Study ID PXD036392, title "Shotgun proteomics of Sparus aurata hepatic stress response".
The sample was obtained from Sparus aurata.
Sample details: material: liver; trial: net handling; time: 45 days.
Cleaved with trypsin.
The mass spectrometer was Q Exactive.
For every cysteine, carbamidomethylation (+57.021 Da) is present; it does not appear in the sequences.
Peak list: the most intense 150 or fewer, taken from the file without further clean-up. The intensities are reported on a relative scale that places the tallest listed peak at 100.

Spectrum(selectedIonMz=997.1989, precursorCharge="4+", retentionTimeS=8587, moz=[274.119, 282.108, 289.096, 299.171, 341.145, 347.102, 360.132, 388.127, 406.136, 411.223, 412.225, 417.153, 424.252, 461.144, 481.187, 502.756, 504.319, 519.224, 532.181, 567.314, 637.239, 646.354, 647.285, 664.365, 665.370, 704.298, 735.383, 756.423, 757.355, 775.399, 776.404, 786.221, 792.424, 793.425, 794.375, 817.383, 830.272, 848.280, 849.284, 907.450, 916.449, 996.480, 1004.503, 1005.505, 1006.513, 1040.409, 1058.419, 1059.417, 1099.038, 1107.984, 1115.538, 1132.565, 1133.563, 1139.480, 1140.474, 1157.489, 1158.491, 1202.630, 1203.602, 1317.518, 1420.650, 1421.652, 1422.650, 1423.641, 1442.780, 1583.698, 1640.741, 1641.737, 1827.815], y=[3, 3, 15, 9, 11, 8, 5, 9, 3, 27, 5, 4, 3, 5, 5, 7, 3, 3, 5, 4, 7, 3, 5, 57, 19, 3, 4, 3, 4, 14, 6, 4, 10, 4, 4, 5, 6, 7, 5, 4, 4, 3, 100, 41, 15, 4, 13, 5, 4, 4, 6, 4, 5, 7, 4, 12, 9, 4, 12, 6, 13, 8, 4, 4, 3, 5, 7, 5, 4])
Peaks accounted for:
y3	411.223
y5	567.314
y6	664.365
y7	792.424
y8	907.450
y9	1004.503
y9(2+)	502.756
y10	1132.565
y11	1203.602
y13	1420.650
y15	1640.741
b3	347.102
b5	532.181
b9	848.280
b11	1058.419
b12	1157.489
b13	1317.518
y6-H2O	646.354
y7-NH3	775.399
y10-NH3	1115.538
b9-H2O	830.272
b11-H2O	1040.409
b12-H2O	1139.480
internal SW	274.119
internal CQ	289.096
internal LQG	299.171
internal QPD	341.145
internal ACQ	360.132
internal CSGT	406.136
internal ACQG	417.153
internal CQGD	461.144
y3 M+1	412.225
y6 M+1	665.370
y7-NH3 M+1	776.404
y7 M+1	793.425
b9 M+1	849.284
y9 M+1	1005.505
y9 M+2	1006.513
b11 M+1	1059.417
y10 M+1	1133.563
b12-H2O M+1	1140.474
b12 M+1	1158.491
y13 M+1	1421.652
y13 M+2	1422.650
y13 M+3	1423.641
y15 M+1	1641.737
Proposed peptide: DACQGDSGGPLVCSGTLQGIVSWGYGCAQPDQPGVYTK [90%]
PTMs: only the fixed ones
Molecular formula: C169H257N47O59S3
Calculated monoisotopic mass: 3984.7717 Da
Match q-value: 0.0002
Order taken from the database: D1-C3, Q4-G5, D6-G9, P10-L11, S14-W23, G24-Y25, G26-C27, G34-V35, Y36-K38